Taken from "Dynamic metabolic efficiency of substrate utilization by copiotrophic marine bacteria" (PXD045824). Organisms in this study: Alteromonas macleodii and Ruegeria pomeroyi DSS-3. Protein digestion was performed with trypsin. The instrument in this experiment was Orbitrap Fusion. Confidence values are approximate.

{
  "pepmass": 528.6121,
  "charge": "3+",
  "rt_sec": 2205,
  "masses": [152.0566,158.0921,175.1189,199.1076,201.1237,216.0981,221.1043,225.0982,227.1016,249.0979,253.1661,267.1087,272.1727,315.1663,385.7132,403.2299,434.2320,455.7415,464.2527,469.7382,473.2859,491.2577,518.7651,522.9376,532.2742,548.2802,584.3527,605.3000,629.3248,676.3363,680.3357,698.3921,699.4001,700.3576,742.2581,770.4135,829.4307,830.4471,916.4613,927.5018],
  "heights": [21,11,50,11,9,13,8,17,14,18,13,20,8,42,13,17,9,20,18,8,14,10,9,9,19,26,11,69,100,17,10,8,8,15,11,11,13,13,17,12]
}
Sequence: LREGKGENAPEIDR, probable, 90%
Molecular formula: C65H110N22O24
Monoisotopic mass: 1582.8063 Da
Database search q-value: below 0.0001
Protein: Restriction endonuclease BglII (SPO0928, Q5LUX4)
Location: 102-115
Measured neutral mass: 1582.814 Da
Residues whose order the peaks leave open: L1-K5, G6-E7, I12-D13
Peak labels:
* 158.0921 = y1-NH3
* 175.1189 = y1
* 199.1076 = int. PE-CO
* 227.1016 = int. PE
* 253.1661 = b2-NH3
* 315.1663 = y5²⁺
* 385.7132 = b7²⁺
* 403.2299 = y3
* 469.7382 = b9-NH3²⁺
* 522.9376 = prec-NH3³⁺
* 532.2742 = y4
* 584.3527 = b5
* 629.3248 = y5
* 700.3576 = y6
* 770.4135 = b7
Likely also present: EHVTVNAGTAGGGGTTR [z=3] - b2 267.1087, y5 491.2577, y6 548.2802, y7 605.3000, y8 676.3363, b6 680.3357